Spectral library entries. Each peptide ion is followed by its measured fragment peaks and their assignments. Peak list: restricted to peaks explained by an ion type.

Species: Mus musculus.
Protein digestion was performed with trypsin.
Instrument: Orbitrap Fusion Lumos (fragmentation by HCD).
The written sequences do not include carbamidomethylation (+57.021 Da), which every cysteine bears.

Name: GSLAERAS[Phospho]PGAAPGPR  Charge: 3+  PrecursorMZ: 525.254
(609.822,10000) (y13-H3PO4++)
(574.810,6391) (b13-H3PO4++ M+1)
(426.246,5697) (y4)
(658.810,5078) (y13++)
(574.304,4495) (b13-H3PO4++)
(666.364,3248) (y14-H3PO4++)
(722.394,3127) (y8)
(623.299,2817) (y12++)
(240.135,1794) (b3-H2O)
(213.627,1642) (y4++)
(715.355,1240) (y14++)
(497.282,1057) (y5)
(175.119,1008) (y1)
(754.382,1007) (b8-H3PO4)
Certainty: 99%

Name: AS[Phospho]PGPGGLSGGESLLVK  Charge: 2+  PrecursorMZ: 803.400
(754.412,10000) (p-H3PO4++)
(684.382,8370) (y15++)
(889.501,8096) (y9)
(1270.703,7509) (y14)
(607.345,6568) (y13++)
(1213.679,5409) (y13)
(1059.604,3252) (y11)
(147.113,2964) (y1)
(246.182,2712) (y2)
(295.141,2314) (b4-H3PO4)
(1116.627,2286) (y12)
(1002.584,2126) (y10)
(359.267,1616) (y3)
(1149.559,1436) (b14-H3PO4)
(619.321,1364) (b8-H3PO4)
(559.384,1263) (y5)
Certainty: 99%